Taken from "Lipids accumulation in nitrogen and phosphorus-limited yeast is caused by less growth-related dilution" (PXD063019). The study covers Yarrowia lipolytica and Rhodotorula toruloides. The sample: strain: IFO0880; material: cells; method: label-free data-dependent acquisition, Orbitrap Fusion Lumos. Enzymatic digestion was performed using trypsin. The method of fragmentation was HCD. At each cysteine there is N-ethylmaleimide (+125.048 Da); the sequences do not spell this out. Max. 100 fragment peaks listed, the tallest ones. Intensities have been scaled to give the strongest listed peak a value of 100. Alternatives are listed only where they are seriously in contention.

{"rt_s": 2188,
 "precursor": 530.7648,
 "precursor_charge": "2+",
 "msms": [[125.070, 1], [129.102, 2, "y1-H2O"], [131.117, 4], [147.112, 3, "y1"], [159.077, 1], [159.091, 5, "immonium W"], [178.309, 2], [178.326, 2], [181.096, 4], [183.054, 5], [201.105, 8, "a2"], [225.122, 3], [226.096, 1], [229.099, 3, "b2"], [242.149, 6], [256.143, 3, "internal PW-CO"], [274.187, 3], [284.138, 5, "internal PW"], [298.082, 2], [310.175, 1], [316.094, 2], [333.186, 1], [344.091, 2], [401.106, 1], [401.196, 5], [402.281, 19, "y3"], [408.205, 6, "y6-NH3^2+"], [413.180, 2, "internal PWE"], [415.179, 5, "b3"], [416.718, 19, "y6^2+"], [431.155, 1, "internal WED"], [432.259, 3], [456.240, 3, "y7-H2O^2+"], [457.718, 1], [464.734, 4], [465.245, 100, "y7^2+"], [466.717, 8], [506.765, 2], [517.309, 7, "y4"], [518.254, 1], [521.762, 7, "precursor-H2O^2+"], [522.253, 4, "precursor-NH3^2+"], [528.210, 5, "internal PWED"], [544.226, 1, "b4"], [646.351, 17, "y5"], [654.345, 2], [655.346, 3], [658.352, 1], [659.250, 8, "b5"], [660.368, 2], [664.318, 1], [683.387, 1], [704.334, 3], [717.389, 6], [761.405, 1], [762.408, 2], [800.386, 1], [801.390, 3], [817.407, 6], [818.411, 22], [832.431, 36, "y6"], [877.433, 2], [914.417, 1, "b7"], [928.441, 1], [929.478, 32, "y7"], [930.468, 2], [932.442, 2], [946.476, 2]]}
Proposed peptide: MPWEDVRK
Estimated confidence: near certain, 99%
Chemical formula: C47H73N13O13S
Theoretical neutral mass: 1059.5172 Da
Intensity explained: 70%
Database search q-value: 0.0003
Measured neutral mass: 1059.515 Da
Order not fixed by the main ion series: V6-R7